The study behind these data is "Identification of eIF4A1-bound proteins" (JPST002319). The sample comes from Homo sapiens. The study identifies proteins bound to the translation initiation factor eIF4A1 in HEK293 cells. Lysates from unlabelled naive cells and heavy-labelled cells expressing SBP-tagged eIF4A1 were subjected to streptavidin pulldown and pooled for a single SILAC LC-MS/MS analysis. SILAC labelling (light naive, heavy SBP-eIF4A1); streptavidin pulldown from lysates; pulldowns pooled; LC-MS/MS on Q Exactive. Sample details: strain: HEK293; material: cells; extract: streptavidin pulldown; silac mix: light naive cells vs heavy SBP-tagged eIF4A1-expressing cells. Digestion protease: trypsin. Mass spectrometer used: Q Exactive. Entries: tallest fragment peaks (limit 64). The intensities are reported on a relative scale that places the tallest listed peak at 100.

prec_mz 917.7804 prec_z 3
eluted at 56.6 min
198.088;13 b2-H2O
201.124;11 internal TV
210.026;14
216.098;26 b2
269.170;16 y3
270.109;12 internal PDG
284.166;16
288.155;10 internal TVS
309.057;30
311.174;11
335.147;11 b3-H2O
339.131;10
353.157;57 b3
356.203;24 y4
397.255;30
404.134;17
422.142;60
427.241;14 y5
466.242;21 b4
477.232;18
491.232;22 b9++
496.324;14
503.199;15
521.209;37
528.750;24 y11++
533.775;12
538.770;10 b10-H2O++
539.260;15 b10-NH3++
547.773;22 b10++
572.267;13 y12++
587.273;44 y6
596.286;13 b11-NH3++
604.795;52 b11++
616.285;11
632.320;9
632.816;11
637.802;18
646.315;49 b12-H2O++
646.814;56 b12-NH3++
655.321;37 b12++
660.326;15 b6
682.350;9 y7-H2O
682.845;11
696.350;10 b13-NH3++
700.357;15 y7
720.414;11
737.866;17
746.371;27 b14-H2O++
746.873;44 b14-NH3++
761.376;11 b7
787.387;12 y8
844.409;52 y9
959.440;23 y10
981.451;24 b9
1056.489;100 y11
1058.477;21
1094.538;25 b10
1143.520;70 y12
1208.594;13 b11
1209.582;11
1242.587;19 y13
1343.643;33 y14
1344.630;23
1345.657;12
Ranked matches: {"TNHIGHTGYLNTVTVSPDGSLC(+57.02)ASGGK(+8.01)": 0.99}
Modified residues: carbamidomethylation on C22 and a heavy SILAC label on K27; Molecular formula: C109[13C]6H183N33[15N]2O41S; Monoisotopic mass: 2750.3173 Da; Bond coverage: 21 of 26; Protein match: Small ribosomal subunit protein RACK1 (RACK1, P63244); Location: 186-212